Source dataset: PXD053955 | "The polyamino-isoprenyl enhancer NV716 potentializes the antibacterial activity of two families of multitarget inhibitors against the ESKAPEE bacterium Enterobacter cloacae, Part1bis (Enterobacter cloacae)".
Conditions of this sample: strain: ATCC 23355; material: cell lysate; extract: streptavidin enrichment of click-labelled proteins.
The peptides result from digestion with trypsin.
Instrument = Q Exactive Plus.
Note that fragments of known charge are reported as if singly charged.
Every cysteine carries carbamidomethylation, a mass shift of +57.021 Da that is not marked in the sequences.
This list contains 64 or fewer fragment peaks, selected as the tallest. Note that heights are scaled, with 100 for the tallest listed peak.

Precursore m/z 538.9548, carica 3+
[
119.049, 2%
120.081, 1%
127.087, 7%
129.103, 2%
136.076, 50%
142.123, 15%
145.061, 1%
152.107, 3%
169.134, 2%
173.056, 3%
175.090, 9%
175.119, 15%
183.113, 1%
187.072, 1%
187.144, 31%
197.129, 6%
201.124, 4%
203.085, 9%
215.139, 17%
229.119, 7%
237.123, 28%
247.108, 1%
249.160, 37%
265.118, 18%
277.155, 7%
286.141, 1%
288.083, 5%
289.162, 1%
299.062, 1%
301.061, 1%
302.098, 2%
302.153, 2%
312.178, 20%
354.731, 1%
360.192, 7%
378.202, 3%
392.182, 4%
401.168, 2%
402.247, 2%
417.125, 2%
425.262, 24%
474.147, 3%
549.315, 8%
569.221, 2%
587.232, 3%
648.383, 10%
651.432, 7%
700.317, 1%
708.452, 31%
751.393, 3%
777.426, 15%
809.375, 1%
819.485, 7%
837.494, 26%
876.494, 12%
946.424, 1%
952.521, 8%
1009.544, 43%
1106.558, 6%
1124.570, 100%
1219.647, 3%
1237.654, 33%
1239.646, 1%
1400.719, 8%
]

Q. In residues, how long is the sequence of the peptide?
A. 14 residues in total.

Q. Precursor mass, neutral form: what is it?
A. The expression (m/z − 1.00728) × 3 evaluates to 1613.843 Da.

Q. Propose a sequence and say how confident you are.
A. ITYIDGDEGILLHR, 0.99

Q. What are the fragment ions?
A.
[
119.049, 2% [?]
120.081, 1% [?]
127.087, 7% [?]
129.103, 2% [?]
136.076, 50% [imm Y]
142.123, 15% [?]
145.061, 1% [int DG-28]
152.107, 3% [?]
169.134, 2% [?]
173.056, 3% [int DG]
175.090, 9% [?]
175.119, 15% [y1]
183.113, 1% [?]
187.072, 1% [int EG]
187.144, 31% [a2]
197.129, 6% [b2-18]
201.124, 4% [int ID-28]
203.085, 9% [?]
215.139, 17% [b2]
229.119, 7% [int ID]
237.123, 28% [int TY-28]
247.108, 1% [int TY-18]
249.160, 37% [int YI-28]
265.118, 18% [int TY]
277.155, 7% [int YI]
286.141, 1% [int IDG]
288.083, 5% [int DGD]
289.162, 1% [?]
299.062, 1% [?]
301.061, 1% [?]
302.098, 2% [int GDE]
302.153, 2% [?]
312.178, 20% [y2]
354.731, 1% [y6(2+)]
360.192, 7% [b3-18]
378.202, 3% [b3]
392.182, 4% [int YID]
401.168, 2% [int IDGD]
402.247, 2% [?]
417.125, 2% [int DGDE]
425.262, 24% [y3]
474.147, 3% [?]
549.315, 8% [?]
569.221, 2% [?]
587.232, 3% [?]
648.383, 10% [?]
651.432, 7% [y5]
700.317, 1% [?]
708.452, 31% [y6]
751.393, 3% [y13(2+)]
777.426, 15% [?]
809.375, 1% [?]
819.485, 7% [y7-18]
837.494, 26% [y7]
876.494, 12% [?]
946.424, 1% [b9-18]
952.521, 8% [y8]
1009.544, 43% [y9]
1106.558, 6% [y10-18]
1124.570, 100% [y10]
1219.647, 3% [y11-18]
1237.654, 33% [y11]
1239.646, 1% [?]
1400.719, 8% [y12]
]

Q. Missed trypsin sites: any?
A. None.

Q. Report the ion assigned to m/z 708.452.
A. Ion: y6. m/z: 708.452. Corresponds to the last 6 residues (GILLHR), charge 1+.

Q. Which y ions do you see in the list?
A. y1, y2, y3, y5, y6, y7, y8, y9, y10, y11, y12 and y13.